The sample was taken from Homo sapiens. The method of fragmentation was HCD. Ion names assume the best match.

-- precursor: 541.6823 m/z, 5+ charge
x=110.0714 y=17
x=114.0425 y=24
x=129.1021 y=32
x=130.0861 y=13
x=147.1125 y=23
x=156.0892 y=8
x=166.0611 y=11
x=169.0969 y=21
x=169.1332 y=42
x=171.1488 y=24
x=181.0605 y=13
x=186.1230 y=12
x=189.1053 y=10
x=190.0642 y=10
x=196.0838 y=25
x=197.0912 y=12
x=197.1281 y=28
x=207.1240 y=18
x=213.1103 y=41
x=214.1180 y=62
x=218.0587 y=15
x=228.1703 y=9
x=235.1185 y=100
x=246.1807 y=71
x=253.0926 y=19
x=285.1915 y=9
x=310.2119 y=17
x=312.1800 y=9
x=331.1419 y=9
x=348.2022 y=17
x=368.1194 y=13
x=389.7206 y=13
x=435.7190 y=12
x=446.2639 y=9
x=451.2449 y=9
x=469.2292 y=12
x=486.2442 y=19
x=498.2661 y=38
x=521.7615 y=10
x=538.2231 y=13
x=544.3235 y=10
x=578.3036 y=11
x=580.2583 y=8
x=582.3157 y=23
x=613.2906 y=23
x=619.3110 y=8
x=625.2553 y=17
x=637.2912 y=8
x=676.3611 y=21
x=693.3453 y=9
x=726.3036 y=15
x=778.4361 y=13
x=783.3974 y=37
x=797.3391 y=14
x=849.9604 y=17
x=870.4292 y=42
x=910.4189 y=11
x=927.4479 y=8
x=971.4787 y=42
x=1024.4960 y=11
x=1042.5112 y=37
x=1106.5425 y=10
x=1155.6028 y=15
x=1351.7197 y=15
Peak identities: y1 147.1125, y2 246.1807, y4 498.2661, y5 613.2906, y7 783.3974, y8 870.4292, y8(2+) 435.7190, y9 971.4787, y9(2+) 486.2442, y10 1042.5112, y10(2+) 521.7615, y11 1155.6028, y11(2+) 578.3036, y13 1351.7197, y13(2+) 676.3611, y13(3+) 451.2449, y16(2+) 849.9604, y1-17 130.0861, y10-18 1024.4960, a2 129.1021, a3 228.1703, int PV-28 169.1332, int VN-28 186.1230, int PV 197.1281, int PH-28 207.1240, int VN 214.1180, int PH 235.1185, int DH 253.0926, int LPV 310.2119, int PHL 348.2022, int DHD 368.1194, int PHPH 469.2292, int PHLPV 544.3235, int PHPHL 582.3157, Imm-H 110.0714
Candidate sequences:
1. GVVNC(cam)LEPHPHLPVLATSGLDHDVK, probability 0.90
Modifications: carbamidomethylation on C5 | Share of listed intensity explained: 69% | Species: Homo sapiens